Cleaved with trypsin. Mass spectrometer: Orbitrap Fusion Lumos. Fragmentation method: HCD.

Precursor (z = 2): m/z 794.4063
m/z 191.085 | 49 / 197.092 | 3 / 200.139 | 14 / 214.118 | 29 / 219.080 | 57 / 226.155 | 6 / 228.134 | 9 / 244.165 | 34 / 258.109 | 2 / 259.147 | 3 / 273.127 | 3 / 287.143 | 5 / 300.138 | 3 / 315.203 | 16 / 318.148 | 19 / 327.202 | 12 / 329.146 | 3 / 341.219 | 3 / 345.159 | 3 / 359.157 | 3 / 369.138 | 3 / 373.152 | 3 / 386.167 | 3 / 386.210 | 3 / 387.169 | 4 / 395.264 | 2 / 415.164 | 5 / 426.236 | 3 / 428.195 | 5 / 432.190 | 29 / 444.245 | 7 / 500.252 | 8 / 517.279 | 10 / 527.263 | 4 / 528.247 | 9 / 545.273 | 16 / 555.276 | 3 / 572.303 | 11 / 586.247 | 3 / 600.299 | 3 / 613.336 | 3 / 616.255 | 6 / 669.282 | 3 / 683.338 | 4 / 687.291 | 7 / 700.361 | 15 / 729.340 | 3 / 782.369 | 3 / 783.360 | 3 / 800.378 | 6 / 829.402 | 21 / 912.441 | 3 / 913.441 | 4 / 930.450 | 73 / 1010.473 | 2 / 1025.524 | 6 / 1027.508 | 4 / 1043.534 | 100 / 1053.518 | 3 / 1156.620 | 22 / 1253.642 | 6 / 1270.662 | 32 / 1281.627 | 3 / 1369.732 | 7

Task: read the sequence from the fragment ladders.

A neutral mass of 1586.798 Da follows from the precursor at m/z 794.4063 with charge 2+.

y ions in order from the C-terminus, measured from water plus a proton (19.018):
y2 244.165: +225.147 = possibly K + P
y3 315.203: +71.038 = A
y4 444.245: +129.042 = E
y5 572.303: +128.058 = Q
y6 700.361: +128.058 = Q
y7 829.402: +129.041 = E
y8 930.450: +101.048 = T
y9 1043.534: +113.084 = L/I
y10 1156.620: +113.086 = L/I
y11 1270.662: +114.042 = N
y12 1369.732: +99.070 = V
Gap from the last y ion to MH+: 218.07 = possibly A + M(+15.99), or M + S

b series read N-terminus first; origin at a proton (1.007):
b2 219.080: +218.073 = possibly A + M(+15.99), or M + S
b3 318.148: +99.068 = V
b4 432.190: +114.042 = N
b5 545.273: +113.083 = L/I

So far the sequence reads [218.073 Da]VNLLTEQQEA[225.147 Da], with masses in place of the unread parts. Any L could be I.

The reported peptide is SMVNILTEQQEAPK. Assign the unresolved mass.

Gap 218.073 -> SM (218.073)
Gap 225.147 -> PK (225.148)
The peptide's calculated mass is 1586.797 Da.

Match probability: 99%
Peak identities:
- 191.085: a2
- 200.139: int NI-CO
- 214.118: int VN
- 219.080: b2
- 226.155: y2-H2O
- 228.134: int NI
- 244.165: y2
- 258.109: int EQ
- 300.138: b3-H2O
- 315.203: y3
- 318.148: b3
- 327.202: int VNI
- 329.146: int QEA
- 341.219: int NIL
- 345.159: int MVN
- 359.157: int TEQ
- 386.167: int EQQ
- 415.164: b4-NH3
- 426.236: y4-H2O
- 432.190: b4
- 444.245: y4
- 517.279: a5
- 527.263: b5-H2O
- 528.247: b5-NH3
- 545.273: b5
- 555.276: y5-NH3
- 572.303: y5
- 683.338: y6-NH3
- 700.361: y6
- 829.402: y7
- 912.441: y8-H2O
- 930.450: y8
- 1025.524: y9-H2O
- 1043.534: y9
- 1156.620: y10
- 1253.642: y11-NH3
- 1270.662: y11
- 1369.732: y12